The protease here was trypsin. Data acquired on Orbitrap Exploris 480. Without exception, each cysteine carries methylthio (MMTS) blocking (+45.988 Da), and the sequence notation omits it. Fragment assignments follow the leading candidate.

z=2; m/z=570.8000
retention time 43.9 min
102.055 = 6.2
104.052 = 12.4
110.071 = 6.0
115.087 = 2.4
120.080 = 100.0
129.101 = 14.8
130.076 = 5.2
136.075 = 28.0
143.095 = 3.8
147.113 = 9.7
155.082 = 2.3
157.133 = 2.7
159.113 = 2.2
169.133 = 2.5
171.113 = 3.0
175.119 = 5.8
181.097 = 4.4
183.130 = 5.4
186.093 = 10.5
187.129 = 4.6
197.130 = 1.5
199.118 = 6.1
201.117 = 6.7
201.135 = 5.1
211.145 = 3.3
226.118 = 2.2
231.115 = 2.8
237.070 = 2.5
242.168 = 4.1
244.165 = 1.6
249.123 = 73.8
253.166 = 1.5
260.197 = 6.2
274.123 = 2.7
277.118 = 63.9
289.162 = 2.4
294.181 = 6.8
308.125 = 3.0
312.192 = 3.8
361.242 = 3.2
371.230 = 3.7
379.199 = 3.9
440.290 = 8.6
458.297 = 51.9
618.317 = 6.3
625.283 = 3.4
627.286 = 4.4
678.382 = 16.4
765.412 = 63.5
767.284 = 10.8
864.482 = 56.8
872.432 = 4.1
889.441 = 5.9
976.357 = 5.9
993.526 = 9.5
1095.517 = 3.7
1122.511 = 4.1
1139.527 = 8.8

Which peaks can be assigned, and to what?
147.113 -> y1 +K, 260.197 -> y2 +L, 361.242 -> y3 +T, 458.297 -> y4 +P, 678.382 -> y6 +GY, 765.412 -> y7 +S, 864.482 -> y8 +V, 993.526 -> y9 +E, 277.118 -> b2 +FE, 129.101 -> y1-H2O, 440.290 -> y4-H2O, 249.123 -> a2, 294.181 -> int PTL-H2O, 308.125 -> int SGY, 312.192 -> int PTL, 102.055 -> immonium E, 120.080 -> immonium F, 136.075 -> immonium Y

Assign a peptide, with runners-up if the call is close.
FEVSGYPTLK
Estimated confidence: confident, 99%
Other possibilities: nothing close

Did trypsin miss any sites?
None present.

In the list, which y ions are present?
y1, y2, y3, y4, y6, y7, y8 and y9.

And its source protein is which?
Protein disulfide-isomerase A4 (EOD39_5027, A0A444UFU9, Acipenser ruthenus), residues 241 to 250 (shared; other genes: 2).